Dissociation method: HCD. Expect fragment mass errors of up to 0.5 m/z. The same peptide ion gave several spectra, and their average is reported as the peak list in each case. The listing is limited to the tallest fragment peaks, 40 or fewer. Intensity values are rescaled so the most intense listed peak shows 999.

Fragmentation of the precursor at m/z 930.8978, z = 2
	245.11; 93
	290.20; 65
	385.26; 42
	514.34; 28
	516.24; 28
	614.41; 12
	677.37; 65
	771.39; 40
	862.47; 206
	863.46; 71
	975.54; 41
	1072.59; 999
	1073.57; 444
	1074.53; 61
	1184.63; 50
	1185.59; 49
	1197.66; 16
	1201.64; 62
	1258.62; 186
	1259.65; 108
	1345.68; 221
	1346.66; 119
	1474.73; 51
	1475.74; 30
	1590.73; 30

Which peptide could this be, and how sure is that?
EAADESGEPLWADAEDR, probability 99%

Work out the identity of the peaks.
290.20 y2
516.24 b5
771.39 b8-H2O
862.47 y7
863.46 y7+i
975.54 y8
1072.59 y9
1073.57 y9+i
1184.63 y10-NH3
1185.59 b11
1201.64 y10
1258.62 y11
1259.65 y11+i
1345.68 y12
1346.66 y12+i
1474.73 y13
1475.74 y13+i

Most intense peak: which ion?
The peak at m/z 1072.59 is the ion y9, which here means the last 9 residues (PLWADAEDR), charge 1+.